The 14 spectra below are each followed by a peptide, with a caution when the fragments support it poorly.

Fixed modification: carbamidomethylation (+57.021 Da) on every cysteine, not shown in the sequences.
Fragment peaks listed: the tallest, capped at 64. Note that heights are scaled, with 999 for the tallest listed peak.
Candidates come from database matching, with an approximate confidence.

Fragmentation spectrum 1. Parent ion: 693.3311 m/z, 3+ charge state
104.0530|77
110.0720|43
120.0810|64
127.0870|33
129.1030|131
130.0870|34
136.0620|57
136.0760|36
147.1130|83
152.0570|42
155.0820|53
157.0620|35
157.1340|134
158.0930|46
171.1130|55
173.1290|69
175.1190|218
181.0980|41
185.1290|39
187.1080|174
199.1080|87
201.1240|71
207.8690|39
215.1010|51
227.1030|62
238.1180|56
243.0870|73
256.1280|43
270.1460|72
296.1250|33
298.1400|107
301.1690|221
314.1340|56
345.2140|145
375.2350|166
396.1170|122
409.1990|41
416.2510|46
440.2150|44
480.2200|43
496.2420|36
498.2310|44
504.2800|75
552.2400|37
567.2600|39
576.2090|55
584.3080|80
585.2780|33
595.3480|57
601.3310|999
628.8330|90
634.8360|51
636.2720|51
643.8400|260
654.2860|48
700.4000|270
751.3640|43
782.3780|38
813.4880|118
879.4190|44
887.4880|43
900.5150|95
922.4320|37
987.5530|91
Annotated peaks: 127.0870 is internal PG-CO, 155.0820 is internal PG, 158.0930 is y1-NH3, 171.1130 is internal PT-CO, 173.1290 is internal SL-CO, 175.1190 is y1, 181.0980 is internal PT-H2O, 187.1080 is a2, 199.1080 is internal PT, 201.1240 is internal SL, 215.1010 is b2, 227.1030 is internal PE, 238.1180 is internal TPG-H2O, 256.1280 is internal TPG, 296.1250 is internal PES-H2O, 298.1400 is b3-H3PO4, 301.1690 is y5^2, 314.1340 is internal PES, 375.2350 is y3, 396.1170 is b3, 496.2420 is b5-H3PO4, 504.2800 is y4, 576.2090 is b5-H2O, 584.3080 is y5-NH3, 601.3310 is y5, 700.4000 is y6, 751.3640 is b8-H3PO4, 813.4880 is y7, 900.5150 is y8, 922.4320 is b11-H3PO4, 987.5530 is y9
Hits:
1) DVT[+79.9663]PTPGTGGGASSLVPESIR [high]
Theoretical neutral mass: 2076.9729 Da; Observed mass: 2076.971 Da

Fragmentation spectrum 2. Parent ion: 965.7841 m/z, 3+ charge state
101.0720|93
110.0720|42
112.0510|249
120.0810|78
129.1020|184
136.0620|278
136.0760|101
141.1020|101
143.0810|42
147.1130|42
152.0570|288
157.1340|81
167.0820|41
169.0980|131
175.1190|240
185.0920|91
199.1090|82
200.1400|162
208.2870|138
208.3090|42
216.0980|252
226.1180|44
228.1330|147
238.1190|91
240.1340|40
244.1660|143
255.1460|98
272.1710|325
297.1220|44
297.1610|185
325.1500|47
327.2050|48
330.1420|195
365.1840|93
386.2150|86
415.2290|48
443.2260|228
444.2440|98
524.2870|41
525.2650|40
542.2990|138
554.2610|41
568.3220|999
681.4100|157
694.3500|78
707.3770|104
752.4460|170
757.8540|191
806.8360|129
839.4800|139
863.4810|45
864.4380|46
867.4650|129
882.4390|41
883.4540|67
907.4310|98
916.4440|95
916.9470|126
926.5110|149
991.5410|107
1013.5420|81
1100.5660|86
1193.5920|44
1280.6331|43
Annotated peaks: 101.0720 is Imm-Q, 141.1020 is internal PA-CO, 167.0820 is internal PS-H2O, 169.0980 is internal PA, 175.1190 is y1, 185.0920 is internal PS, 199.1090 is internal TP, 200.1400 is internal NL-CO, 216.0980 is b2, 226.1180 is internal QP, 228.1330 is internal NL, 255.1460 is y2-NH3, 272.1710 is y2, 327.2050 is internal NLV, 330.1420 is b3, 415.2290 is a4, 443.2260 is b4, 524.2870 is b5-H2O, 525.2650 is b5-NH3, 542.2990 is b5, 568.3220 is y5, 681.4100 is y6, 752.4460 is y7, 839.4800 is y8, 926.5110 is y9, 1013.5420 is y10, 1100.5660 is y11
Hits:
1) SQNLVSTPPST[+79.9663]PSGTSSSSSSSALPAQPR [very low]
2) SQNLVST[+79.9663]PPSTPSGTSSSSSSSALPAQPR [very low]
3) SQNLVSTPPSTPSGTS[+79.9663]SSSSSSALPAQPR [very low]
4) SQNLVSTPPSTPSGTSSS[+79.9663]SSSSALPAQPR [very low]
Observed mass: 2894.330 Da

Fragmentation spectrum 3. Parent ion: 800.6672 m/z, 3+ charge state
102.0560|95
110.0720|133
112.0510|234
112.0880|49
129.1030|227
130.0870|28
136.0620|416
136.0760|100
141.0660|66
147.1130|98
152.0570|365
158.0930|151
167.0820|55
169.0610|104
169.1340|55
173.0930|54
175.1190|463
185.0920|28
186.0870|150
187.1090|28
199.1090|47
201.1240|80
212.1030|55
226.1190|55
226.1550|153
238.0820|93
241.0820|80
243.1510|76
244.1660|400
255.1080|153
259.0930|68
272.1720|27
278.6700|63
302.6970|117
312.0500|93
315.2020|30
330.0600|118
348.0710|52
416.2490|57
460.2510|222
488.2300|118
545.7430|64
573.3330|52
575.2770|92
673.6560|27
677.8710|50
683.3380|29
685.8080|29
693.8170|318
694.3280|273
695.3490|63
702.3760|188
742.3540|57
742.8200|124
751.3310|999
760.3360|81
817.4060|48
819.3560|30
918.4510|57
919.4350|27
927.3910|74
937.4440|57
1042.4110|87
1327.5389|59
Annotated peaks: 102.0560 is Imm-E, 110.0720 is Imm-H, 112.0880 is Imm-R-NH3, 129.1030 is y1-H2O, 130.0870 is y1-NH3, 147.1130 is y1, 158.0930 is a2, 169.0610 is b2-NH3, 186.0870 is b2, 226.1550 is y2-H2O, 244.1660 is y2, 255.1080 is b3-H3PO4, 315.2020 is y3, 416.2490 is y4, 817.4060 is y8, 918.4510 is y9
Hits:
1) NAS[+79.9663]TDALRGS[+79.9663]PDHTTNGETAPK [moderate]
2) NAST[+79.9663]DALRGS[+79.9663]PDHTTNGETAPK [very low]
Observed mass: 2398.980 Da

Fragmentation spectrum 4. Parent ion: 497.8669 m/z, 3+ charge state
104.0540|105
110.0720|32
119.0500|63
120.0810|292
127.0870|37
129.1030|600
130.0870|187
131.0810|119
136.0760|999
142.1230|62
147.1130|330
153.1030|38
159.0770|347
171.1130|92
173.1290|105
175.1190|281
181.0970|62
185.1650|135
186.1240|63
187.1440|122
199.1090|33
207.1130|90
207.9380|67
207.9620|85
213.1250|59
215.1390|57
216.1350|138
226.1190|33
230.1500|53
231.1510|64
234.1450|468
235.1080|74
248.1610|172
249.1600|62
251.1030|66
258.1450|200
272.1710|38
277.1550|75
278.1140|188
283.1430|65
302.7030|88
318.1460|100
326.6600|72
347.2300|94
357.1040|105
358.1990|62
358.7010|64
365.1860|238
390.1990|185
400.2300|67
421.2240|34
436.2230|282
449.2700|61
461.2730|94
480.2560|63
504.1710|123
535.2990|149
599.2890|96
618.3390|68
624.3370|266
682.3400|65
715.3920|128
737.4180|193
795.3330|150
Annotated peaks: 104.0540 is Imm-M, 120.0810 is Imm-F, 129.1030 is y1-H2O, 130.0870 is y1-NH3, 136.0760 is Imm-Y, 147.1130 is y1, 216.1350 is y2-H2O, 234.1450 is y2, 365.1860 is y3, 421.2240 is b3-H2O, 436.2230 is y4, 599.2890 is y5, 795.3330 is b7-H3PO4
Hits:
1) KYFDS[+79.9663]GDYAMSK [high]
Theoretical neutral mass: 1490.5789 Da; Observed mass: 1490.579 Da

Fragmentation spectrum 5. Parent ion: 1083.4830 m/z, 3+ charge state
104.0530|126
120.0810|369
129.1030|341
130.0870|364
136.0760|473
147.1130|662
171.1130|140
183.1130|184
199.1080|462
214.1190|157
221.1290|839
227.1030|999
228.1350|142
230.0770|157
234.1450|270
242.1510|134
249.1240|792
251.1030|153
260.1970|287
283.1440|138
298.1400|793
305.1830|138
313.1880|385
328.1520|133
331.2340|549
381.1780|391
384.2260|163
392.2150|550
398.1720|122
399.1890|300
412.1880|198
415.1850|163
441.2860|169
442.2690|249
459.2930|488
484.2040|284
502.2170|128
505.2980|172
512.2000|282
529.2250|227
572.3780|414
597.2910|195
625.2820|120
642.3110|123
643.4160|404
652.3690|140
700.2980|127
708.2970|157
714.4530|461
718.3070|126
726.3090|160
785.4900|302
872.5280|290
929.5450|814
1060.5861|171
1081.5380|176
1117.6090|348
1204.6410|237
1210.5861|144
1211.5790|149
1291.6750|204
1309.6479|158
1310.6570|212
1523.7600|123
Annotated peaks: 104.0530 is Imm-M, 120.0810 is Imm-F, 129.1030 is y1-H2O, 130.0870 is y1-NH3, 136.0760 is Imm-Y, 147.1130 is y1, 171.1130 is internal TP-CO, 199.1080 is internal TP, 214.1190 is internal AAA, 221.1290 is a2, 227.1030 is internal PE, 242.1510 is internal LQ, 249.1240 is b2, 251.1030 is internal YS, 260.1970 is y2, 298.1400 is internal PEA, 313.1880 is internal ALQ, 328.1520 is internal ETP, 331.2340 is y3, 384.2260 is internal AALQ, 398.1720 is internal FYS, 399.1890 is internal TPEA, 412.1880 is b3, 415.1850 is internal SETP, 441.2860 is y4-H2O, 442.2690 is y4-NH3, 459.2930 is y4, 502.2170 is internal PSSET, 572.3780 is y5, 643.4160 is y6, 714.4530 is y7, 726.3090 is b7-H2O, 785.4900 is y8, 872.5280 is y9, 929.5450 is y10, 1060.5861 is y11, 1117.6090 is y12, 1204.6410 is y13, 1291.6750 is y14
Hits:
1) TFYSSSAFS[+79.9663]PSSETPEATSSGMGSAAALQALK [very low]
2) TFYSSSAFSPSSET[+79.9663]PEATSSGMGSAAALQALK [very low]
3) TFYSSS[+79.9663]AFSPSSETPEATSSGMGSAAALQALK [very low]
4) TFYSSSAFSPSSETPEAT[+79.9663]SSGMGSAAALQALK [very low]
Observed mass: 3247.427 Da

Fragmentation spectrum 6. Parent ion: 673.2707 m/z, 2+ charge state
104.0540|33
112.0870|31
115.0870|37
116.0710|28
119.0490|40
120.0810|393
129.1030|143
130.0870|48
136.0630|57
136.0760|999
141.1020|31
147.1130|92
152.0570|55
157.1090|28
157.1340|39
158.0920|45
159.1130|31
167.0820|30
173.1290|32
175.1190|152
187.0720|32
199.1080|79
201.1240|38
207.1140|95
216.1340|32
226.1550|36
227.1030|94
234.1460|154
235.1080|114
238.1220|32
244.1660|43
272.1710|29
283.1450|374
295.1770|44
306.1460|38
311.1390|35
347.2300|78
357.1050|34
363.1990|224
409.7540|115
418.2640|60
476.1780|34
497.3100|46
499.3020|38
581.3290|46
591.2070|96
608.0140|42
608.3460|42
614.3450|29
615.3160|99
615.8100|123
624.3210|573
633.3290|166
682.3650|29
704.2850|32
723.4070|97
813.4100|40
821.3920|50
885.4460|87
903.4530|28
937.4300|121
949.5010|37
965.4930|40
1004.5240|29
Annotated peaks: 120.0810 is Imm-F, 129.1030 is y1-H2O, 130.0870 is y1-NH3, 136.0760 is Imm-Y, 147.1130 is y1, 173.1290 is internal LS-CO, 201.1240 is internal LS, 207.1140 is internal YA-CO, 216.1340 is y2-H2O, 234.1460 is y2, 235.1080 is internal YA, 283.1450 is a2, 311.1390 is b2, 347.2300 is y3, 418.2640 is y4, 581.3290 is y5, 937.4300 is y9-H3PO4
Hits:
1) YFDS[+79.9663]GDYALSK [very high]
Theoretical neutral mass: 1344.5275 Da; Observed mass: 1344.527 Da

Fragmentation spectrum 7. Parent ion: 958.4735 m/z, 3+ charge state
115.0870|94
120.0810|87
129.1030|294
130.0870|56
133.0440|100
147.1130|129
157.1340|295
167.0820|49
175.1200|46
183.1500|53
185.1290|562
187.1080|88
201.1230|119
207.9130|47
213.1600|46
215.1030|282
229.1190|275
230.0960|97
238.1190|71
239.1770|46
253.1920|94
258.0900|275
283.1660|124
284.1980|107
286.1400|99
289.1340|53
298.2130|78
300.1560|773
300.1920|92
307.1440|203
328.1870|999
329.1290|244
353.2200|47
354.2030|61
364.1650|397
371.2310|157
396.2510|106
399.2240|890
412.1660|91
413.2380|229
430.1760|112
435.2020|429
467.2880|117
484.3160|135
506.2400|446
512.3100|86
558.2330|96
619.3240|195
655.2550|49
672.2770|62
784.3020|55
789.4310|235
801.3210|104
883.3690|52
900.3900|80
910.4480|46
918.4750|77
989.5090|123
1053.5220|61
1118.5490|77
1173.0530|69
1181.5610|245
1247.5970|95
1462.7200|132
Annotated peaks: 129.1030 is y1-H2O, 130.0870 is y1-NH3, 133.0440 is Imm-C(cam), 147.1130 is y1, 157.1340 is internal IA-CO, 185.1290 is internal IA, 187.1080 is a2, 201.1230 is internal DI-CO, 215.1030 is b2, 229.1190 is internal DI, 230.0960 is internal PC-CO, 258.0900 is internal PC, 284.1980 is internal GLL, 289.1340 is y2-H2O, 298.2130 is internal IAL, 300.1560 is internal DIA, 300.1920 is a3, 307.1440 is y2, 328.1870 is b3, 329.1290 is internal PCA, 364.1650 is y3, 371.2310 is a4, 399.2240 is b4, 413.2380 is internal DIAL, 430.1760 is internal PCAT, 435.2020 is y4, 484.3160 is a5, 506.2400 is y5, 512.3100 is b5, 558.2330 is internal PCATQ, 619.3240 is y6, 672.2770 is internal PCATQN, 789.4310 is y8, 918.4750 is y9, 989.5090 is y10, 1118.5490 is y11, 1173.0530 is y22-NH3^2, 1181.5610 is y22^2, 1247.5970 is y12, 1462.7200 is y14
Hits:
1) VDIALPCATQNEVSKEEAEGLLAAGCK [very high]
Theoretical neutral mass: 2872.3947 Da; Observed mass: 2872.399 Da

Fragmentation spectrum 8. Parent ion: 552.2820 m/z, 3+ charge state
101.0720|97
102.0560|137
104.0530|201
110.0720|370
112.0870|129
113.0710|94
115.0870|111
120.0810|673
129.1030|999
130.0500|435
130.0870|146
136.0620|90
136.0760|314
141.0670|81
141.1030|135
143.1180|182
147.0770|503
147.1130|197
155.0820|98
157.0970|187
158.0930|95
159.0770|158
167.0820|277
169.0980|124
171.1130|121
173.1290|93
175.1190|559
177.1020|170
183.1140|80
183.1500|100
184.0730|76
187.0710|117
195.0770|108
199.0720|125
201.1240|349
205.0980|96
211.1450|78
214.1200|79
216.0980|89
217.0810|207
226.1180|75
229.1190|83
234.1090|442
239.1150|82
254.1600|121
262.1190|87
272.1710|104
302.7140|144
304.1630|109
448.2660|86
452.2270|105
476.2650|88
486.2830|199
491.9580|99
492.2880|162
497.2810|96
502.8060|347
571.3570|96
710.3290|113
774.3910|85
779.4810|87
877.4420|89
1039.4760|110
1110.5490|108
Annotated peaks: 101.0720 is Imm-Q, 112.0870 is Imm-R-NH3, 130.0500 is y1-NH3, 141.0670 is b2-H2O, 147.0770 is y1, 159.0770 is b2, 216.0980 is y2-H2O, 217.0810 is y2-NH3, 234.1090 is y2, 1039.4760 is b11
Hits:
1) TGNAGPRPACGVIGISQ [high]
Theoretical neutral mass: 1653.8257 Da; Observed mass: 1653.824 Da

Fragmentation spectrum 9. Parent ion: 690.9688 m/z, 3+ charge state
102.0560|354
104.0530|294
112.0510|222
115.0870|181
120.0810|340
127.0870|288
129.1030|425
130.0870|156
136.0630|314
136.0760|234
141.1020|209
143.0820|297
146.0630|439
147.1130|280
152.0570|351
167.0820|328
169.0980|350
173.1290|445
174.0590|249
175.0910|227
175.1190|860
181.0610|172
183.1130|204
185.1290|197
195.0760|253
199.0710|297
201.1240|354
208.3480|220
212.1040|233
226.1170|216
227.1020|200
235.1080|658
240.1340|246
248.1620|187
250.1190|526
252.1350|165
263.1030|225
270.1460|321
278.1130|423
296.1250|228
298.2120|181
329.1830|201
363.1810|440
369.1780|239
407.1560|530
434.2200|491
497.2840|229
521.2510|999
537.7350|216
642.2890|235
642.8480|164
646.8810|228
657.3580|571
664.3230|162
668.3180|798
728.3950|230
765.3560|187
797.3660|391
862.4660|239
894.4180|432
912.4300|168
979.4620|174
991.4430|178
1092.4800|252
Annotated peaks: 102.0560 is Imm-E, 120.0810 is Imm-F, 129.1030 is y1-H2O, 130.0870 is y1-NH3, 147.1130 is y1, 201.1240 is y2-NH3, 235.1080 is a2, 263.1030 is b2, 329.1830 is y7^2, 657.3580 is y7, 728.3950 is y8
Hits:
1) DFS[+79.9663]AAAESEAAAAAAPAAEAAK [low]
2) DFSAAAES[+79.9663]EAAAAAAPAAEAAK [very low]
Observed mass: 2069.885 Da

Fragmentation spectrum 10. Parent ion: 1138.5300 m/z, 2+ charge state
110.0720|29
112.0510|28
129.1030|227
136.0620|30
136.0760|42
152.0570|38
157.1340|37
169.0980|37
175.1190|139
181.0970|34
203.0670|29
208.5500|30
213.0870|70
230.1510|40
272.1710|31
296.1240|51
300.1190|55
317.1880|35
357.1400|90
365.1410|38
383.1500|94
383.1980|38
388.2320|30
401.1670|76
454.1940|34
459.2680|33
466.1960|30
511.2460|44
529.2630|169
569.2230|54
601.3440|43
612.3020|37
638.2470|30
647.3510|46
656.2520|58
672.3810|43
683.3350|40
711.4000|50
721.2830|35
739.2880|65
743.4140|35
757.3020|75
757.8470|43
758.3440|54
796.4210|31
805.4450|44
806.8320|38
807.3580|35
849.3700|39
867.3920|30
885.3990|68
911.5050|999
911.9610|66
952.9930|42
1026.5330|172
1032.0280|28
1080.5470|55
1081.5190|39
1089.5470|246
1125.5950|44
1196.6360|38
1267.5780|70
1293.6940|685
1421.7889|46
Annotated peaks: 169.0980 is internal PA, 175.1190 is y1, 203.0670 is b2, 213.0870 is internal PD, 230.1510 is internal TK, 300.1190 is internal PDS, 357.1400 is b4-H3PO4, 388.2320 is y4, 401.1670 is internal PDST, 454.1940 is b5-H3PO4, 459.2680 is y5, 529.2630 is internal PDSTK, 569.2230 is b6-H3PO4, 601.3440 is y7, 647.3510 is y15^2, 656.2520 is b7-H3PO4, 672.3810 is y8, 711.4000 is y16^2, 743.4140 is y9, 757.3020 is b8-H3PO4, 805.4450 is y18^2, 885.3990 is b9-H3PO4, 911.5050 is y11, 952.9930 is y21-H3PO4^2, 1026.5330 is y12, 1032.0280 is y23-H3PO4^2, 1089.5470 is prec-H3PO4^2, 1125.5950 is y13, 1196.6360 is y14, 1267.5780 is b13-H3PO4, 1293.6940 is y15, 1421.7889 is y16
Hits:
1) DSAT[+79.9663]PDSTKPAVDPAAAAAAAAAR [high]
2) DSATPDS[+79.9663]TKPAVDPAAAAAAAAAR [very low]
Theoretical neutral mass: 2275.0482 Da; Observed mass: 2275.045 Da

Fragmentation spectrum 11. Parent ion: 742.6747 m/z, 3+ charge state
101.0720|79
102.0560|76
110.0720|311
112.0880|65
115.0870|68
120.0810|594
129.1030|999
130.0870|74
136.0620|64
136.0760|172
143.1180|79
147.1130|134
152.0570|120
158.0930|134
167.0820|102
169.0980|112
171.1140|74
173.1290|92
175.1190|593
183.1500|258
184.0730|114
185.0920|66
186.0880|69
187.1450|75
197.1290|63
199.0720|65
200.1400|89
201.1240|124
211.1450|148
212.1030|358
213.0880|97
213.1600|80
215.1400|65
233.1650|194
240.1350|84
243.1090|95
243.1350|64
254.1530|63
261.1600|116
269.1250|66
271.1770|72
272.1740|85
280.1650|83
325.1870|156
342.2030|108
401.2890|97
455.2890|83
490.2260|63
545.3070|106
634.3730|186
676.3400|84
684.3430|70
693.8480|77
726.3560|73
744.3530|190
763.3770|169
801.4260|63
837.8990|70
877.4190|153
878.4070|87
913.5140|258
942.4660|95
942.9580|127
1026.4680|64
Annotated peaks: 101.0720 is Imm-Q, 102.0560 is Imm-E, 110.0720 is Imm-H, 112.0880 is Imm-R-NH3, 120.0810 is Imm-F, 158.0930 is y1-NH3, 175.1190 is y1, 233.1650 is a2, 261.1600 is b2, 271.1770 is y2-NH3, 545.3070 is y4, 676.3400 is y5, 744.3530 is b7, 763.3770 is y6, 877.4190 is y7, 1026.4680 is b18^2
Hits:
1) IFTMHGGLS[+79.9663]PDLNSMEQIR [high]
Theoretical neutral mass: 2225.0010 Da; Observed mass: 2225.002 Da

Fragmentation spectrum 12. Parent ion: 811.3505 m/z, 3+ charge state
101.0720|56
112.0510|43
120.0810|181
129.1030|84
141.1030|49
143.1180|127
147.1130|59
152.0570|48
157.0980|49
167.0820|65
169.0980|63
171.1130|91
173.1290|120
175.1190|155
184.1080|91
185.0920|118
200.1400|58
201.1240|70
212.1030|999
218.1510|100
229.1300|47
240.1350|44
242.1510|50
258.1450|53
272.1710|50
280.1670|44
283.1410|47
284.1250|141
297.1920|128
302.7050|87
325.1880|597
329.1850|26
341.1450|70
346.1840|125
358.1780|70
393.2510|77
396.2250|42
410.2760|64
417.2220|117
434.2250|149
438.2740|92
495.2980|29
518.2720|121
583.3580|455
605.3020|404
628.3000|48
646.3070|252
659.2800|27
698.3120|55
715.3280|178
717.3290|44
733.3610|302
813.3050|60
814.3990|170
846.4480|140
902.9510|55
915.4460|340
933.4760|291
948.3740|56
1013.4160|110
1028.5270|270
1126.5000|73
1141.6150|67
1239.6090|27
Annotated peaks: 101.0720 is Imm-Q, 120.0810 is Imm-F, 175.1190 is y1, 240.1350 is internal GLS-H2O, 258.1450 is internal GLS, 284.1250 is internal PAD, 329.1850 is internal SLQ, 341.1450 is internal PADG, 346.1840 is y3, 358.1780 is y7-H2O^2, 417.2220 is y4, 518.2720 is y5, 605.3020 is y6, 659.2800 is b8-H2O, 733.3610 is y7, 846.4480 is y8, 933.4760 is y9, 948.3740 is b11-H3PO4
Hits:
1) FSGGSGPSSDS[+79.9663]PADGLSLQSTAGNR [low]
2) FS[+79.9663]GGSGPSSDSPADGLSLQSTAGNR [very low]
3) FSGGS[+79.9663]GPSSDSPADGLSLQSTAGNR [very low]
4) FSGGSGPS[+79.9663]SDSPADGLSLQSTAGNR [very low]
Observed mass: 2431.030 Da

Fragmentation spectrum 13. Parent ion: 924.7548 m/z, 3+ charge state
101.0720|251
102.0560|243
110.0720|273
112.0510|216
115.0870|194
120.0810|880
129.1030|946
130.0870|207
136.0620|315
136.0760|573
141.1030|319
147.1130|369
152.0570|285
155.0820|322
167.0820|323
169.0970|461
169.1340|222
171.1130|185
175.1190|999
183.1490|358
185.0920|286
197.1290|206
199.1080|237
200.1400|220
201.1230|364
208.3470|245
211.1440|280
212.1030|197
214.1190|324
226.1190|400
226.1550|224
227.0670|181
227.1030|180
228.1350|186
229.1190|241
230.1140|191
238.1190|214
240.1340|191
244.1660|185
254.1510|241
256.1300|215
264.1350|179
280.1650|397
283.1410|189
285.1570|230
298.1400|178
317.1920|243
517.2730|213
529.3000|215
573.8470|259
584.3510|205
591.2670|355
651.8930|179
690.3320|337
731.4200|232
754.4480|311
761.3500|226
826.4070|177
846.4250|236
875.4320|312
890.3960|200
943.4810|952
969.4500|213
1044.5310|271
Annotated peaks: 110.0720 is Imm-H, 171.1130 is b2, 175.1190 is y1, 591.2670 is y6, 690.3320 is y7, 846.4250 is y9, 943.4810 is y10, 1044.5310 is y11
Hits:
1) GLPTHGSGGGGGGGSGS[+79.9663]PSALTPGVVGGGMNR [very low]
2) GLPTHGSGGGGGGGSGSPS[+79.9663]ALTPGVVGGGMNR [very low]
3) GLPTHGS[+79.9663]GGGGGGGSGSPSALTPGVVGGGMNR [very low]
4) GLPT[+79.9663]HGSGGGGGGGSGSPSALTPGVVGGGMNR [very low]
Observed mass: 2771.243 Da

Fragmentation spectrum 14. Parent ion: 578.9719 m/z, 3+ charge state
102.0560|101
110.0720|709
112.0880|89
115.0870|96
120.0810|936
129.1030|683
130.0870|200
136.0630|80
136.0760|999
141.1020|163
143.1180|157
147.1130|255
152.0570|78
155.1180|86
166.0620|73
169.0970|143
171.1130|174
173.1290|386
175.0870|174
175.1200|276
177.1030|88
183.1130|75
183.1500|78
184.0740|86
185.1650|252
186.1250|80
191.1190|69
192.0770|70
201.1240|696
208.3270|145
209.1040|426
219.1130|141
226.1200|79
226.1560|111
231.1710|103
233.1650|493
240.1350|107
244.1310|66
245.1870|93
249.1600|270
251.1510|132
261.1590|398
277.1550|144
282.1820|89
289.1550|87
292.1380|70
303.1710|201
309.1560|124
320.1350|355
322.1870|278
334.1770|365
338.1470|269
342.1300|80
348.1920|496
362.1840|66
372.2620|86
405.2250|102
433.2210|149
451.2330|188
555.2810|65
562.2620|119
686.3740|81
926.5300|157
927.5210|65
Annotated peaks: 102.0560 is Imm-E, 129.1030 is y1-H2O, 130.0870 is y1-NH3, 147.1130 is y1, 185.1650 is a2, 251.1510 is y4^2, 282.1820 is b3-H3PO4, 372.2620 is y3, 562.2620 is b5-H2O, 926.5300 is y8
Hits:
1) VLS[+79.9663]ISGTAPAKEEPKK [moderate]
2) VLSIS[+79.9663]GTAPAKEEPKK [very low]
Observed mass: 1733.894 Da

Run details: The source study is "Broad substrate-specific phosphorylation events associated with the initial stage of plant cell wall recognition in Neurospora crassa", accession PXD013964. Species sampled: Neurospora crassa. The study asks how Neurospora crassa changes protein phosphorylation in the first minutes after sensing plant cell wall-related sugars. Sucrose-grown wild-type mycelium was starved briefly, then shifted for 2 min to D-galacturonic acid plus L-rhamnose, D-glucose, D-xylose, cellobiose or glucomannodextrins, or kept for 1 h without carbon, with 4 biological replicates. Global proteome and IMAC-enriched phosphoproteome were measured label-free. Proteolytic enzyme: trypsin. The data come from Q Exactive.